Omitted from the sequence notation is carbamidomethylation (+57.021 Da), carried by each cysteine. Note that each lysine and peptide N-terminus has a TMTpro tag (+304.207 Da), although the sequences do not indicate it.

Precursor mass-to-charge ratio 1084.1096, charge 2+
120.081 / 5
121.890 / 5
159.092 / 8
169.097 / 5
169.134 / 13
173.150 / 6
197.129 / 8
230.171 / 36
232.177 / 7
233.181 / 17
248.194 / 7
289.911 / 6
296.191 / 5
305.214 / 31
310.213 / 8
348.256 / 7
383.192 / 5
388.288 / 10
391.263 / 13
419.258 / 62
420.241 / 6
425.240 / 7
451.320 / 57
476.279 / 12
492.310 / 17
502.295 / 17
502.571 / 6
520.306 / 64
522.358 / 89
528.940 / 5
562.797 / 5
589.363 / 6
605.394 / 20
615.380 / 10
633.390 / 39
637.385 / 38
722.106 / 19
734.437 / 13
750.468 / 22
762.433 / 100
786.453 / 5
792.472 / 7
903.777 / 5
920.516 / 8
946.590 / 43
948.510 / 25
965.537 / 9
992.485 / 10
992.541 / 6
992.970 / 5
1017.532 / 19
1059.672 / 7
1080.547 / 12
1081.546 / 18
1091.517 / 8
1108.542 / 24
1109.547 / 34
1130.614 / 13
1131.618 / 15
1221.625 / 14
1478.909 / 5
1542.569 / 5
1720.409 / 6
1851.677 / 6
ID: NTLEWCLPVIDAK
ID confidence: 99%
Other contenders: none close
Theoretical neutral mass: 2166.2004 Da | Error: +2.0 ppm | Explained intensity: 69% | Protein match: Coatomer subunit delta (Arcn1, Q66H80) | Species: Rattus norvegicus | Order taken from the database: P8-V9
Assigned peaks:
- 451.320: y1 +K
- 522.358: y2 +A
- 637.385: y3 +D
- 750.468: y4 +I
- 946.590: y6 +PV
- 1059.672: y7 +L
- 419.258: b1 +N
- 520.306: b2 +T
- 633.390: b3 +L
- 762.433: b4 +E
- 948.510: b5 +W
- 1108.542: b6 +C
- 1221.625: b7 +L
- 502.295: b2-H2O
- 615.380: b3-H2O
- 1091.517: b6-NH3
- 391.263: a1
- 492.310: a2
- 605.394: a3
- 734.437: a4
- 920.516: a5
- 1080.547: a6
- 169.134: int. PV-CO
- 197.129: int. PV
- 310.213: int. LPV
- 425.240: int. PVID
- 159.092: imm W
- 305.214: intact tag

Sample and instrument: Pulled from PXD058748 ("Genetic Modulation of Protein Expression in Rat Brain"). Origin (species): Rattus norvegicus. Recorded for this sample: material: whole brain. Protease: trypsin. The instrument was Orbitrap Fusion, and the fragmentation method was HCD.